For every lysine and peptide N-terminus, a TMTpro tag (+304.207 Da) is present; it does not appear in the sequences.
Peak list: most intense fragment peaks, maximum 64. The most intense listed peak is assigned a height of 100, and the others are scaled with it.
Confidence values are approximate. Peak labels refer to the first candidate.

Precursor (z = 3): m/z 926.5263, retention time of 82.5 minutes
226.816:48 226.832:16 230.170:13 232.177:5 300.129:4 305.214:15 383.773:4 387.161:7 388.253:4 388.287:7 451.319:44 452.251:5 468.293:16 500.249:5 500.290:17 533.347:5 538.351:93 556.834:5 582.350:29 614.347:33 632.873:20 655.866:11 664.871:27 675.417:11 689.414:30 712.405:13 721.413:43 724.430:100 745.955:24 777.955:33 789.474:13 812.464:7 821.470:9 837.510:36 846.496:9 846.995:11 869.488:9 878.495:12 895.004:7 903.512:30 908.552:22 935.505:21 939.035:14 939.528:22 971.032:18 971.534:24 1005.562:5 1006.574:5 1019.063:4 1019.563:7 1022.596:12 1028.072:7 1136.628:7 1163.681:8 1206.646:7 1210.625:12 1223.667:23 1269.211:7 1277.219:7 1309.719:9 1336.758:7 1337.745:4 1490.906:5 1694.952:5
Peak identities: int. NNA at 300.129; intact tag at 305.214; int. SNNA at 387.161; y1 at 451.319; b1 at 452.251; b3^2 at 500.290; y2 at 538.351; b4^2 at 556.834; b5^2 at 614.347; b6-H2O^2 at 655.866; b6^2 at 664.871; b7-H2O^2 at 712.405; b7^2 at 721.413; y3 at 724.430; b8^2 at 777.955; b9-H2O^2 at 812.464; b9^2 at 821.470; y4 at 837.510; b10-H2O^2 at 869.488; b10^2 at 878.495; y5 at 908.552; b11^2 at 935.505; b12^2 at 971.032; b12^2 iso1 at 971.534; y6-NH3 at 1005.562; y6-NH3 iso1 at 1006.574; b13-NH3^2 at 1019.063; b13-NH3^2 iso1 at 1019.563; y6 at 1022.596; y7 at 1136.628; y8-NH3 at 1206.646; y8 at 1223.667; y9 at 1336.758; b8-CH4SO at 1490.906
Candidate: M(ox)KDIDTLISNNALWSK
Est. probability: 0.99
Modified residues: oxidation on M1; Calculated monoisotopic mass: 2776.5615 Da; Mass error: -1.6 ppm; Share of listed intensity explained: 63%; Backbone bonds with an ion: 14 of 15; Precursor neutral mass: 2776.557 Da; Residues whose order the peaks leave open: K2-D3

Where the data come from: The digestion used trypsin. Measured on Orbitrap Fusion Lumos.